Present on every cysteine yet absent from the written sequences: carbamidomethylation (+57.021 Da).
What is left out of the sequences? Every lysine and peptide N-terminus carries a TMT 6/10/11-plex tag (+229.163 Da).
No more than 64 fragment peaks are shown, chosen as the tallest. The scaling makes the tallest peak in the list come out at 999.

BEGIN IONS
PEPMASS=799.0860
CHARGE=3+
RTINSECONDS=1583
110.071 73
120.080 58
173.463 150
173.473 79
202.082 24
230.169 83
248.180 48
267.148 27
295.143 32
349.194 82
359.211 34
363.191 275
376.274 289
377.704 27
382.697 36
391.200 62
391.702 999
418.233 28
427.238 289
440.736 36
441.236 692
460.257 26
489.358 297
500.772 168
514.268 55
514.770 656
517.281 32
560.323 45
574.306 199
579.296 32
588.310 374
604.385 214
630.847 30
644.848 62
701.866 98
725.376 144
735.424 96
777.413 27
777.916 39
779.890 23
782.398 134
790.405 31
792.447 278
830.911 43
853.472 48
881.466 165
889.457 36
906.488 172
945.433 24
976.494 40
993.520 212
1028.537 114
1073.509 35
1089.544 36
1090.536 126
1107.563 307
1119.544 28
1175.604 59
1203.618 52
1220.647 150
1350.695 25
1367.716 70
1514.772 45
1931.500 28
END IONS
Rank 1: ETGAHGVFFLNSNGMDIK
Confidence in the match: 0.99
Other candidates: none
Modified residues: only the fixed ones
Molecular formula: C101[13C]8H169N25[15N]2O31S
Calculated mass: 2394.2408 Da
Error: -1.9 ppm
Protein: Probable alpha/beta-glucosidase agdC (CTHT_0050770, G0SD45)
Protein positions: 218-235
Order not fixed by the main ion series: A4-H5
Fragment assignments: 110.071 [imm. H], 120.080 [imm. F], 202.082 [internal NS], 230.169 [cleaved tag], 267.148 [internal FF-CO], 295.143 [internal FF], 359.211 [b1], 363.191 [b5++], 376.274 [y1], 382.697 [b6-H2O++], 391.702 [b6++], 441.236 [b7++], 460.257 [b2], 489.358 [y2], 514.770 [b8++], 517.281 [b3], 579.296 [b9-H2O++], 604.385 [y3], 644.848 [b10++], 701.866 [b11++], 725.376 [b5], 735.424 [y4], 782.398 [b6], 792.447 [y5], 830.911 [b14++], 853.472 [a7], 881.466 [b7], 889.457 [y6-NH3], 906.488 [y6], 945.433 [b16-NH3++], 976.494 [y7-NH3], 993.520 [y7], 1028.537 [b8], 1089.544 [y8-H2O], 1090.536 [y8-NH3], 1107.563 [y8], 1175.604 [b9], 1203.618 [y9-NH3], 1220.647 [y9], 1350.695 [y10-NH3], 1367.716 [y10], 1514.772 [y11]

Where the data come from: The sample under study is from Thermochaetoides thermophila. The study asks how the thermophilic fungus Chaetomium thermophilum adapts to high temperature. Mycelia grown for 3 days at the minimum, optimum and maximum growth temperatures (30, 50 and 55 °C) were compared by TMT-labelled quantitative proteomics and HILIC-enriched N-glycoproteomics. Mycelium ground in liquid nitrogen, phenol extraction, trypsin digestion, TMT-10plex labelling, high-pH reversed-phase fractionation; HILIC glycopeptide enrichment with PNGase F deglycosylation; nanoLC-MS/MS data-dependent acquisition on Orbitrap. Protease: trypsin. MS2 spectra: HCD, acquired on Q Exactive Plus.